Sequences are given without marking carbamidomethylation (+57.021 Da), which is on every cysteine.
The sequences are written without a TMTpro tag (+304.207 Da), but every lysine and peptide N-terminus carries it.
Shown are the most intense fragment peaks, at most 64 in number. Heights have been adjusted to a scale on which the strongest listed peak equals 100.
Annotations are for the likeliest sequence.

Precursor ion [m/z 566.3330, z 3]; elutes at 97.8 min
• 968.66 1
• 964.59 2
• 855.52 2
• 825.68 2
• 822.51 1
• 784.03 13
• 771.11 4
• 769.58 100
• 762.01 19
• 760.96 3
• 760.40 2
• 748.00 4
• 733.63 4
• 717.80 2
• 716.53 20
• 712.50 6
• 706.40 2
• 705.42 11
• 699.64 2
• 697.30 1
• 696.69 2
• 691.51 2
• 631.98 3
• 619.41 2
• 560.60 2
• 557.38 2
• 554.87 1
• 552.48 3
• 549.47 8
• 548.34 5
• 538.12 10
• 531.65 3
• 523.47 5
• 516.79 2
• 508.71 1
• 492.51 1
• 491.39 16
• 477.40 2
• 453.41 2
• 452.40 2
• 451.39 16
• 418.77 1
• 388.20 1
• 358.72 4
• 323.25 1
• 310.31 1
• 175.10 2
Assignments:
ion	m/z
y6++	358.72
b5++	491.39
b2	549.47
b8++	631.98
b9++	705.42
b3	712.50
y6	716.53
b10++	762.01
b4	825.68
Assignment: PFYLRPPSFLR
Match confidence: 99%
Modifications: only the fixed ones
Theoretical neutral mass: 1695.9785 Da
Mass error: -0.8 ppm
Matched intensity: 29%
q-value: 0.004
From protein: Alpha-crystallin B chain (Cryab, P23927)
Protein positions: 46-56
Species: Mus musculus

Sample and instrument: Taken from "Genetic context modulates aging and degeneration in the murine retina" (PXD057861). In terms of species, the sample is from Mus musculus. Conditions of this sample: material: retina; mixed conditions: nine mouse strains at 4, 12 and 18 months, both sexes, plus pooled carrier channel. The proteins had been digested by trypsin. Mass spectrometer Orbitrap Eclipse, fragmentation CID. Fragments were measured at unit resolution, so match them within 0.5 m/z.